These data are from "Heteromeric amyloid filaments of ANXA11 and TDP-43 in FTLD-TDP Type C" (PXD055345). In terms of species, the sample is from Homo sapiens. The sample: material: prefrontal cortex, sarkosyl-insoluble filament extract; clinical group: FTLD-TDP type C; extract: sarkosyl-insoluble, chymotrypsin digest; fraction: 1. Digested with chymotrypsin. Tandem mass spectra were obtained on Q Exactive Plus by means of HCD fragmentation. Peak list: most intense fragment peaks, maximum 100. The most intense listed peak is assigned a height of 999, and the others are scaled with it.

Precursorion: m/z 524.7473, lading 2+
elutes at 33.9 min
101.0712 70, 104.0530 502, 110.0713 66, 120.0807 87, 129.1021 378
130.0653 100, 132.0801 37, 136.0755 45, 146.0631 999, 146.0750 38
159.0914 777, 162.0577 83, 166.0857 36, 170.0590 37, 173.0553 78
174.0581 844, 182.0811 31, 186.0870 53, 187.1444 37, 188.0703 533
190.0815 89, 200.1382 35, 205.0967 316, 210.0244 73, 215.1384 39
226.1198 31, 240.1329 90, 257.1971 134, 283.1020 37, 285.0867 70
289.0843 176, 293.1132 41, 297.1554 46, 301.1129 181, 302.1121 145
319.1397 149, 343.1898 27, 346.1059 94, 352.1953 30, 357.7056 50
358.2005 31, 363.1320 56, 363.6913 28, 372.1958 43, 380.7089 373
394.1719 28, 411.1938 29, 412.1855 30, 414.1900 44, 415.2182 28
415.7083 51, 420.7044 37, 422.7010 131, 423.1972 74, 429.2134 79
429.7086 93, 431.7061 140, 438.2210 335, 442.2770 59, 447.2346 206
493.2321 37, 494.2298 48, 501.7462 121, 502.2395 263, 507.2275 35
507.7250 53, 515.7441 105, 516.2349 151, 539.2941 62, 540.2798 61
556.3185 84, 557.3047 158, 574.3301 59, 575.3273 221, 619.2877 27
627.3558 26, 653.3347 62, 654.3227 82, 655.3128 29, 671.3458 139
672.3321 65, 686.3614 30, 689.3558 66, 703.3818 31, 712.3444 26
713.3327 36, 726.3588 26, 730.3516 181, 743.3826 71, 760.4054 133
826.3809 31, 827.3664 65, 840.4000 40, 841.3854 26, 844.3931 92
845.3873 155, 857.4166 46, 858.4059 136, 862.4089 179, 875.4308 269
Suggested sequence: [+42.0106]-MDGQKKNW
Confidence in the match: 99%
Formula: C45H69N13O14S
Theoretical neutral mass: 1047.4808 Da
Mass error: -0.7 ppm
Bonds covered: 7 of 7
Taxon: Homo sapiens
Precursor neutral mass: 1047.480 Da
Order not fixed by the main ion series: none
Identified fragments:
* 205.10 = y1 +W
* 319.14 = y2 +N
* 447.23 = y3 +K
* 575.33 = y4 +K
* 703.38 = y5 +Q
* 352.20 = y5(2+)
* 760.41 = y6 +G
* 380.71 = y6(2+)
* 875.43 = y7 +D
* 438.22 = y7(2+)
* 174.06 = b1 +[+42.0106]-M
* 289.08 = b2 +D
* 346.11 = b3 +G
* 730.35 = b6 +QKK
* 844.39 = b7 +N
* 422.70 = b7(2+)
* 302.11 = y2-NH3
* 686.36 = y5-NH3
* 743.38 = y6-NH3
* 372.20 = y6-NH3(2+)
* 857.42 = y7-H2O
* 858.41 = y7-NH3
* 429.21 = y7-H2O(2+)
* 429.71 = y7-NH3(2+)
* 712.34 = b6-H2O
* 713.33 = b6-NH3
* 826.38 = b7-H2O
* 827.37 = b7-NH3
* 414.19 = b7-NH3(2+)
* 146.06 = a1
* 515.74 = precursor-H2O(2+)
* 516.23 = precursor-NH3(2+)
* 173.06 = internal DG
* 186.09 = internal GQ
* 257.20 = internal KK
* 301.11 = internal DGQ
* 442.28 = internal GQKK
* 101.07 = Imm-Q
* 104.05 = Imm-M
* 159.09 = Imm-W